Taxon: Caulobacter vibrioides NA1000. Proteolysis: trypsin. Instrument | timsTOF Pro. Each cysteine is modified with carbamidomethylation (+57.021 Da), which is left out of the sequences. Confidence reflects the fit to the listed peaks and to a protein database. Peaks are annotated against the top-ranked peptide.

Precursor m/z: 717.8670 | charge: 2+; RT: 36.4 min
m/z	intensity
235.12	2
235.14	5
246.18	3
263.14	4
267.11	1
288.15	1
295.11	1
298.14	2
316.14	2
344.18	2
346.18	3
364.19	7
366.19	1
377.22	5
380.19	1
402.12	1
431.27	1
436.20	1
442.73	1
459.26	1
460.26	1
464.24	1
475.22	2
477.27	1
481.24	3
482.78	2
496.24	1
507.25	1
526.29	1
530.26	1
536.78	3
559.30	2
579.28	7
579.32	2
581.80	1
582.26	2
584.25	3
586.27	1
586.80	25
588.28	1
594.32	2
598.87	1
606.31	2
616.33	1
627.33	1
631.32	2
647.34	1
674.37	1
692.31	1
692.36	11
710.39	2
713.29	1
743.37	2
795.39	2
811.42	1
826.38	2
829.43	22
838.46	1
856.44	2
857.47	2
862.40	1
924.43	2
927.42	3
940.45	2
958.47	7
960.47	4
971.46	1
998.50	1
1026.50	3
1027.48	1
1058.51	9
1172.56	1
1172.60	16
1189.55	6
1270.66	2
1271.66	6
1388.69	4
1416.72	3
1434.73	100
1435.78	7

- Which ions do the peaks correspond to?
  [(246.18, "y2+"), (377.22, "y3+"), (579.28, "y5+"), (692.36, "y6+"), (829.43, "y7+"), (958.47, "y8+"), (1172.60, "y10+"), (586.80, "y10++"), (1271.66, "y11+"), (263.14, "b2+"), (364.19, "b3+"), (477.27, "b4+"), (606.31, "b5+"), (743.37, "b6+"), (856.44, "b7+"), (1058.51, "b9+"), (1189.55, "b10+"), (475.22, "y4-NH3+"), (811.42, "y7-H2O+"), (940.45, "y8-H2O+"), (627.33, "y11-H2O++"), (346.18, "b3-H2O+"), (459.26, "b4-H2O+"), (586.27, "b10-H2O++"), (235.14, "a2+"), (1434.73, "prec+"), (267.11, "int(EH)"), (344.18, "int(TLE)"), (380.19, "int(LEH)"), (481.24, "int(TLEH)")]

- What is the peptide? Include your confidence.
  YVTLEHLSDMVK 0.99

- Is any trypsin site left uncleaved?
  Zero.